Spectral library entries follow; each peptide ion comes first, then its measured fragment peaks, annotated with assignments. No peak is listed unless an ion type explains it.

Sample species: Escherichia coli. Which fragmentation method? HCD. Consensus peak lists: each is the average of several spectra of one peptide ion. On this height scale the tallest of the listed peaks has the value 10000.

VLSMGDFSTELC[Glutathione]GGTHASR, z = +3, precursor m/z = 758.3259
175.120 = 1814 <y1>
185.166 = 9475 <a2>
213.161 = 4249 <b2>
262.151 = 1520 <y2>
282.182 = 1721 <b3-H2O>
300.193 = 1767 <b3>
333.189 = 1683 <y3>
344.183 = 10000 <internal TEL>
470.248 = 1522 <y4>
685.341 = 3854 <y7>
762.320 = 1493 <y12^2+>
921.874 = 1700 <y15^2+>
1030.911 = 2470 <y17^2+>
1093.415 = 2294 <y8>
1206.500 = 2729 <y9>
1335.551 = 1468 <y10>
Match probability: 0.99

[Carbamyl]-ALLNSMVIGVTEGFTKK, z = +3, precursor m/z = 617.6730
129.103 = 1138 <y1-H2O>
200.141 = 1624 <a2>
202.084 = 1368 <internal NS>
219.081 = 1262 <internal SM>
228.136 = 8633 <b2>
315.116 = 816 <internal NSM-H2O>
315.168 = 1221 <internal LNS>
318.150 = 1321 <internal SMV>
333.125 = 3438 <internal NSM>
341.221 = 980 <b3>
376.258 = 747 <y3>
432.194 = 2456 <internal NSMV>
540.314 = 988 <y10^2+>
580.350 = 1575 <y5>
589.846 = 699 <y11^2+>
655.367 = 684 <y12^2+>
698.883 = 1056 <y13^2+>
709.392 = 1036 <y6>
747.395 = 708 <y14-NH3^2+>
755.905 = 1821 <y14^2+>
810.441 = 3584 <y7>
812.448 = 1589 <y15^2+>
909.510 = 1381 <y8>
966.531 = 10000 <y9>
1079.617 = 8193 <y10>
1178.686 = 3230 <y11>
1309.728 = 782 <y12>
Match probability: 0.99

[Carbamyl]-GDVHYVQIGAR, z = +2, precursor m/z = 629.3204
101.072 = 821 <Q immonium>
110.072 = 10000 <H immonium>
136.077 = 1318 <Y immonium>
175.120 = 2793 <y1>
216.062 = 781 <b2>
237.136 = 1289 <internal VH>
287.137 = 635 <a3>
301.131 = 1003 <internal HY>
303.179 = 1207 <y3>
416.263 = 684 <y4>
452.190 = 2742 <b4>
472.262 = 5425 <y8^2+>
521.796 = 908 <y9^2+>
544.327 = 1913 <y5>
615.255 = 948 <b5>
620.815 = 767 <precursor-NH3^2+>
643.394 = 4851 <y6>
806.457 = 8633 <y7>
943.517 = 3274 <y8>
Match probability: 0.99